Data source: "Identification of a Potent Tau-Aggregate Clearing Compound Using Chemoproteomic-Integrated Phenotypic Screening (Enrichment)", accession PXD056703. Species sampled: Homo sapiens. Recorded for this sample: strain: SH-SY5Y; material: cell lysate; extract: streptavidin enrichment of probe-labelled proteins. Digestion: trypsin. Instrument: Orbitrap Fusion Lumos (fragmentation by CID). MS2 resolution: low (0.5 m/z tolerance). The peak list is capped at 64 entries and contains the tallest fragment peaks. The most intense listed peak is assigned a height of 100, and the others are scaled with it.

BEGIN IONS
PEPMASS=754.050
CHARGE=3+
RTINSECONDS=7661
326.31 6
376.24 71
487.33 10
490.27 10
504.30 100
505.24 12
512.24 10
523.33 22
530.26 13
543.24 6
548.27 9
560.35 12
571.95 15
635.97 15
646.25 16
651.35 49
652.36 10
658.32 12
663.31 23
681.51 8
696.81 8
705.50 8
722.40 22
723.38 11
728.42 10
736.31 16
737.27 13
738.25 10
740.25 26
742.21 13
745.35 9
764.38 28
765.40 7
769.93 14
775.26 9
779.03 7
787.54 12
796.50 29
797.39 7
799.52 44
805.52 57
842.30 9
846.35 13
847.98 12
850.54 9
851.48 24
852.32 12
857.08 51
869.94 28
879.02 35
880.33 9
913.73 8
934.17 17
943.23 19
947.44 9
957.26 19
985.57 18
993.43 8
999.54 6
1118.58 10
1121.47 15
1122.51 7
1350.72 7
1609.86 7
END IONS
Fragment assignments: y1 +K[+229.1629] = 376.24 | y2 +Q = 504.30 | y3 +F = 651.35 | y3^2 = 326.31 | y4 +A = 722.40 | y5 +E = 851.48 | y6^2 +Q = 490.27 | y7^2 +Y = 571.95 | y8^2 +Q = 635.97 | y11^2 +TPE = 799.52 | y12^2 +D = 857.08 | y13^2 +L = 913.73 | y14^2 +S = 957.26 | b5 = 548.27 | b6 +D = 663.31 | b7 +T = 764.38 | b10 +PEQ = 1118.58 | b12^2 +YQ = 705.50 | b13^2 +E = 769.93 | b14 +A = 1609.86 | b14^2 = 805.52 | b15^2 +F = 879.02 | b16^2 +Q = 943.23 | y12-H2O^2 = 847.98 | b5-H2O = 530.26 | b14-H2O^2 = 796.50 | b15-H2O^2 = 869.94 | y2 13C = 505.24 | y3 13C = 652.36 | y4 13C = 723.38 | b7 13C = 765.40 | y5 13C = 852.32
Match: SIFSLDTPEQYQEAFQK[+229.1629]
Assignment confidence: near certain
Other candidates: nothing close
Mods: a TMT 6/10/11-plex tag on K17
Elemental formula: C100[13C]4H155N22[15N]O33
Explained intensity: 68%
Bonds covered: 13 of 16
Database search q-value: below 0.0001
Protein match: Gem-associated protein 5 (GEMIN5, Q8TEQ6)
Residues: 1166-1182
Species: Homo sapiens